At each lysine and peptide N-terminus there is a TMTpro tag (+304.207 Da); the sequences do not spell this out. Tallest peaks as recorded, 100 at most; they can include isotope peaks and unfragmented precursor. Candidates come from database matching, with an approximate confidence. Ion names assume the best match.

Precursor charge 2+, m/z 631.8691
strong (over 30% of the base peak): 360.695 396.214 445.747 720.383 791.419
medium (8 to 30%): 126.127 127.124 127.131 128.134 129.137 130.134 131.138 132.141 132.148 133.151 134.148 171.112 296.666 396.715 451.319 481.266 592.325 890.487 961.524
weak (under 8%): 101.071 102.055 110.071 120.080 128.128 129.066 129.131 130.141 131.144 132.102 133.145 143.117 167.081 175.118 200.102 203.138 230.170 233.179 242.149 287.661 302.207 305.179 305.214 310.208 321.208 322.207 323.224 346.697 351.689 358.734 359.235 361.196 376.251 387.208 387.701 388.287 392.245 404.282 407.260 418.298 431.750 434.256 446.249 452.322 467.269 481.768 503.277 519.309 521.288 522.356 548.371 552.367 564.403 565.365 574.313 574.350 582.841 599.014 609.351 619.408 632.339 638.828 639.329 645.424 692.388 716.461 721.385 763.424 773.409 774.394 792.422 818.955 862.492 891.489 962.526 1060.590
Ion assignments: 203.138 -> y2 | 302.207 -> y3 | 434.256 -> b1 | 521.288 -> b2 | 592.325 -> b3 | 720.383 -> b4 | 791.419 -> b5 | 890.487 -> b6 | 961.524 -> b7 | 1060.590 -> b8 | 503.277 -> b2-H2O | 574.313 -> b3-H2O | 773.409 -> b5-H2O | 774.394 -> b5-NH3 | 692.388 -> a4 | 763.424 -> a5 | 862.492 -> a6 | 242.149 -> AVA internal | 101.071 -> immonium Q | 102.055 -> immonium E | 305.214 -> tag ion | 126.127 -> tag reporter | 127.124 -> tag reporter | 127.131 -> tag reporter | 128.128 -> tag reporter | 128.134 -> tag reporter | 129.131 -> tag reporter | 129.137 -> tag reporter | 130.134 -> tag reporter | 130.141 -> tag reporter | 131.138 -> tag reporter | 131.144 -> tag reporter | 132.141 -> tag reporter | 132.148 -> tag reporter | 133.145 -> tag reporter | 133.151 -> tag reporter | 134.148 -> tag reporter | 721.385 -> b4+i | 792.422 -> b5+i | 891.489 -> b6+i | 962.526 -> b7+i
Proposed sequence: ESAQAVAVAL (confident)
Formula: C49[13C]7H96N12[15N]2O18
Backbone bonds with an ion: 8 of 9
Termini: one end was not made by the enzyme
Order not shown by the fragments: A9-L10

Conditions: Experimental condition: fraction: 1. Digestion of the proteins employed trypsin. Fragmented by HCD.